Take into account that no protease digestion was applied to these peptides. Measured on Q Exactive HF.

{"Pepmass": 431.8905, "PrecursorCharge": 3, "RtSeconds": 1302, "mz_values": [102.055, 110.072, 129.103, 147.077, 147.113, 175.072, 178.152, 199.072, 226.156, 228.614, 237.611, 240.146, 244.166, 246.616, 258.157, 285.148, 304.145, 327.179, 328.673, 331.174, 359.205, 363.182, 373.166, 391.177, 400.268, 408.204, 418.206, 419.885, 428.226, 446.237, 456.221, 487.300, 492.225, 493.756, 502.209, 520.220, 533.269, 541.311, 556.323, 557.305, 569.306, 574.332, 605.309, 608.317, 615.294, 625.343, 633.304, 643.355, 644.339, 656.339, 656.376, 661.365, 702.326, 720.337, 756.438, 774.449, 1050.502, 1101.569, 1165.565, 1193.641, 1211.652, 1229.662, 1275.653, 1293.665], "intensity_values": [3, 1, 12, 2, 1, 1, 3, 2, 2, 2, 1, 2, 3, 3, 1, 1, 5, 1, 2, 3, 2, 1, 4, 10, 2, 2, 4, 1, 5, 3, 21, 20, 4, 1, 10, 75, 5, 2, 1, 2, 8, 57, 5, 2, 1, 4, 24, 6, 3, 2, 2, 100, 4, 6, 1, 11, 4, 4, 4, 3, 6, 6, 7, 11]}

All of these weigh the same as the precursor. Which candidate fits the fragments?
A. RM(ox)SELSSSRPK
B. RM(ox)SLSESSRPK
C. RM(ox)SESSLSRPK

Candidate A, RM(ox)SELSSSRPK.

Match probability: 99%
Peak annotations:
- 661.365: y6
- 520.220: b4
- 574.332: y5
- 633.304: b5
- 456.221: b4-64
- 487.300: y4
- 129.103: y1-18
- 1293.665: prec
- 774.449: y7
- 502.209: b4-18
- 391.177: b3
- 569.306: b5-64
- 643.355: y6-18
- 720.337: b6
- 428.226: int. SSRP
- 304.145: b2
- 605.309: a5
- 492.225: a4
- 702.326: b6-18
- 418.206: int. SSSR
- 373.166: b3-18
- 1050.502: b9
- 644.339: y6-17
- 244.166: y2
- 102.055: E immonium
- 331.174: int. SSR
- 557.305: y5-17
- 400.268: y3
- 656.339: b6-64
- 240.146: b2-64
- 147.077: int. SS-28
- 226.156: y2-18
- 363.182: a3
- 327.179: b3-64
- 556.323: y5-18
- 615.294: b5-18
- 756.438: y7-18
- 147.113: y1
- 175.072: int. SS